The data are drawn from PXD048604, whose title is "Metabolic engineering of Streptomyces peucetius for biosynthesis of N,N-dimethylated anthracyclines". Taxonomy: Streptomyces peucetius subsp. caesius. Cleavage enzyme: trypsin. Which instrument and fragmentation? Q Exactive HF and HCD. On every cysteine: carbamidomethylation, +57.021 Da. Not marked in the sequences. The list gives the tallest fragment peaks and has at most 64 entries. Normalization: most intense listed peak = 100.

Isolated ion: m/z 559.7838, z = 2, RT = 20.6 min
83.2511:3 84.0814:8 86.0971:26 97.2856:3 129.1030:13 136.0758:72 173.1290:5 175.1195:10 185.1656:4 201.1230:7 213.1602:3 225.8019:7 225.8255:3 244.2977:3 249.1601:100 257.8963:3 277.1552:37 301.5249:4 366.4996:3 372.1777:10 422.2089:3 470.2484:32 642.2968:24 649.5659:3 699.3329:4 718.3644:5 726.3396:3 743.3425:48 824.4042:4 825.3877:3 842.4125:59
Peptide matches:
- YIVTGDGHTR [0.99]
PTMs: none | Elemental formula: C48H75N15O16 | Mass error: +1.3 ppm | Intensity explained: 88% | Bond coverage: 6 of 9 | Source protein: Gamma-glutamyl phosphate reductase (proA, A0ABY6I536) | Protein's organism: Streptomyces peucetius | Residues whose order the peaks leave open: Y1-I2, G5-D6, G7-H8
Labelled peaks: 175.12 [y1] | 470.25 [y4] | 642.30 [y6] | 743.34 [y7] | 372.18 [y7^2] | 842.41 [y8] | 277.16 [b2] | 422.21 [b8^2] | 824.40 [y8-H2O] | 825.39 [b8-H2O] | 249.16 [a2] | 173.13 [int VT-CO] | 185.17 [int IV-CO] | 201.12 [int VT] | 213.16 [int IV] | 86.10 [immonium L/I] | 136.08 [immonium Y]